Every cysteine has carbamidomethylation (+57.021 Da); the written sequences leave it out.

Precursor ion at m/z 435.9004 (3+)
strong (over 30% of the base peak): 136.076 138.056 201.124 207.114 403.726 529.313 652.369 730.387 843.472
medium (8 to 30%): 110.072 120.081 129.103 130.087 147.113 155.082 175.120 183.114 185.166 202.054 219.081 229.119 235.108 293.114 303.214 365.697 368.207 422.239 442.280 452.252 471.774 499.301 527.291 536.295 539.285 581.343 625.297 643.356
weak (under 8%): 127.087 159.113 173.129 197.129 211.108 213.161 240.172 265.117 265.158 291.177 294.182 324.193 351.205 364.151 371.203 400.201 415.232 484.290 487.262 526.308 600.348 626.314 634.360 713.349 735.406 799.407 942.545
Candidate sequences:
1) AYEVLSNPEKR 99%
Modifications: none
Precursor error: +5.3 ppm
Share of listed intensity explained: 55%
Protein match: DnaJ homolog subfamily A member 2 (DNAJA2, O60884)
Position in protein: 53-63
Peaks accounted for: 175.120 y_1 | 303.214 y_2 | 529.313 y_4 | 265.158 y_4 2+ | 643.356 y_5 | 730.387 y_6 | 365.697 y_6 2+ | 843.472 y_7 | 422.239 y_7 2+ | 942.545 y_8 | 471.774 y_8 2+ | 536.295 y_9 2+ | 235.108 b_2 | 364.151 b_3 | 415.232 y_3-NH3 | 527.291 y_9-H2O 2+ | 207.114 a_2 | 173.129 int. LS-CO | 183.114 int. LS-H2O | 185.166 int. VL-CO | 201.124 int. LS | 211.108 int. EV-H2O | 213.161 int. VL | 229.119 int. EV | 265.117 int. YE-CO | 293.114 int. YE | 136.076 immonium Y

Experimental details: The sample was obtained from Homo sapiens. The fragments were produced by HCD.